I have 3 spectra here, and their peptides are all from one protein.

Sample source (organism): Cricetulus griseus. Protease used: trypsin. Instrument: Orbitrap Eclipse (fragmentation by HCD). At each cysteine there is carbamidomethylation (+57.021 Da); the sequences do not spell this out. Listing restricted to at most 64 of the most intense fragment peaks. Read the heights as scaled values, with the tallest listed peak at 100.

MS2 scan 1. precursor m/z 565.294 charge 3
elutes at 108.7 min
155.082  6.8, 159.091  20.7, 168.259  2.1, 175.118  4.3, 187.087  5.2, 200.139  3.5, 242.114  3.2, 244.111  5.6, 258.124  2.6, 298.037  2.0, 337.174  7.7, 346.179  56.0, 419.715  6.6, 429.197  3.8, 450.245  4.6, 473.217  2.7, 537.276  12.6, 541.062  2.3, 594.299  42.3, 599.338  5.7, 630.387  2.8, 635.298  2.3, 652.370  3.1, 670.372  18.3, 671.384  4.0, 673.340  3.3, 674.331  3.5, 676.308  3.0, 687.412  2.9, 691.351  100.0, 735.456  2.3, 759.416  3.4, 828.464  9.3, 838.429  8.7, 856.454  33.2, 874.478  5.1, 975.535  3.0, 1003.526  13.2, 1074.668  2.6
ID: KLDLEAWFPGSGAFR
ID confidence: secure, 99%
Not ruled out: n/a
Peak annotations: PG internal 155.082; imm W 159.091; y1 175.118; PGS internal 242.114; AW internal 258.124; y7-H2O++ 337.174; y7++ 346.179; y8++ 419.715; DLEA internal 429.197; y4 450.245; y5 537.276; y6 594.299; b5 599.338; b6-H2O 652.370; b6 670.372; y7-H2O 673.340; y7-NH3 674.331; y7 691.351; a7 828.464; y8 838.429; b7 856.454; b8 1003.526

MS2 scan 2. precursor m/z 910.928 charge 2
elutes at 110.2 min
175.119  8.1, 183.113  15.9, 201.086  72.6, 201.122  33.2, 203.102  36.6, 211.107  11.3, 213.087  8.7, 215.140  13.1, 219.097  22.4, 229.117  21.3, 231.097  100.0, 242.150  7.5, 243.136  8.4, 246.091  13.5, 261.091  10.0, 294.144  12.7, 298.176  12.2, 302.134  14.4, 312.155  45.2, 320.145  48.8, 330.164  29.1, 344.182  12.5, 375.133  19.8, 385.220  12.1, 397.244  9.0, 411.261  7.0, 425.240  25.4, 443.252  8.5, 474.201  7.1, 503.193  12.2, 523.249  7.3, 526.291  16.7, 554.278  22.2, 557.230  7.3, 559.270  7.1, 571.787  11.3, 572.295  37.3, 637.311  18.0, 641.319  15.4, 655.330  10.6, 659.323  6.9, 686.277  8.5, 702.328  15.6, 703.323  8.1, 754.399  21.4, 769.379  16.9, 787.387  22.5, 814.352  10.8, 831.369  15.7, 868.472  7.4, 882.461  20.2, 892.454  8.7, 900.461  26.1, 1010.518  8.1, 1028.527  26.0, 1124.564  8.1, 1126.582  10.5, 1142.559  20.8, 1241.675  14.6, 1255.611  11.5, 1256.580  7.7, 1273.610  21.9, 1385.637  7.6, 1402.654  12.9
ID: EVTLESQLQNMEVTEA
ID confidence: secure, 99%
Not ruled out: n/a
Peak annotations: y2-H2O 201.086; a2 201.122; TE-CO internal 203.102; b2-H2O 211.107; TE-H2O internal 213.087; TL internal 215.140; y2 219.097; b2 229.117; TE internal 231.097; QL internal 242.150; LE internal 243.136; NM internal 246.091; ME internal 261.091; y3-H2O 302.134; b3-H2O 312.155; y3 320.145; b3 330.164; TLE internal 344.182; NME internal 375.133; b4-H2O 425.240; b4 443.252; NMEV internal 474.201; QNME internal 503.193; b5-H2O 554.278; b5 572.295; b6-H2O 641.319; b6 659.323; b7-H2O 769.379; b7 787.387; b8-H2O 882.461; b8 900.461; b9-H2O 1010.518; b9 1028.527; b10-H2O 1124.564; b10 1142.559; b11-H2O 1255.611; b11-NH3 1256.580; b11 1273.610; b12-NH3 1385.637; b12 1402.654

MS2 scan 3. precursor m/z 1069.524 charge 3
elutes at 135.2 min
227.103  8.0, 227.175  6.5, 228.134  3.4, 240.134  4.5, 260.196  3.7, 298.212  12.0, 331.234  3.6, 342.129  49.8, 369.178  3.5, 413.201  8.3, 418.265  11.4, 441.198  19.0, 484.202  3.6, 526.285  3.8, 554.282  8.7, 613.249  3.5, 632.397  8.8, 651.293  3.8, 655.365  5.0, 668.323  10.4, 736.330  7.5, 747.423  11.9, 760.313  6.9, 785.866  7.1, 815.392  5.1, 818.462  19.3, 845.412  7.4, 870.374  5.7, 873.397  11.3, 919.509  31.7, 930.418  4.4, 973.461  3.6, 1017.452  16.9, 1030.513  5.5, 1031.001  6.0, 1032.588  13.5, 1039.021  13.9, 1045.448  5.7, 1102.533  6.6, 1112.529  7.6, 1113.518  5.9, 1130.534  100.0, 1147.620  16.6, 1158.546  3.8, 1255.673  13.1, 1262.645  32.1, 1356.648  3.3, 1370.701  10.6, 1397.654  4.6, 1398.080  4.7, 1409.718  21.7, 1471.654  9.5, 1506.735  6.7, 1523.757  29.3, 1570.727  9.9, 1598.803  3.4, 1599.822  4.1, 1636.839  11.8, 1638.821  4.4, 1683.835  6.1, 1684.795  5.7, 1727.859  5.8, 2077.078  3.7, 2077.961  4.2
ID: KEPVGDDEFIPEDVLNFDDLTADTLSALK
ID confidence: secure, 99%
Not ruled out: n/a
Peak annotations: EP internal 227.103; LN internal 228.134; b2-H2O 240.134; y2 260.196; y3 331.234; PED internal 342.129; PVGD internal 369.178; y4 418.265; PEDV internal 441.198; PVGDD internal 484.202; PEDVL internal 554.282; PVGDDE internal 613.249; y6 632.397; PEDVLN internal 668.323; b13++ 736.330; y7 747.423; b14++ 785.866; y8 818.462; b8 870.374; y9 919.509; b9 1017.452; y19-NH3++ 1030.513; y10 1032.588; y19++ 1039.021; a10 1102.533; b10-H2O 1112.529; b10-NH3 1113.518; b10 1130.534; y11 1147.620; y12 1262.645; y13 1409.718; b13 1471.654; y14-NH3 1506.735; y14 1523.757; b14 1570.727; y15 1636.839

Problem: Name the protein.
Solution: Serine--tRNA ligase, cytoplasmic (SARS1, P26636).

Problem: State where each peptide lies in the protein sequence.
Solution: KEPVGDDEFIPEDVLNFDDLTADTLSALK (71-99), KLDLEAWFPGSGAFR (376-390), EVTLESQLQNMEVTEA (497-512).

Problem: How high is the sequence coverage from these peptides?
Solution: Residue count: 60 covered of 512 total (12%).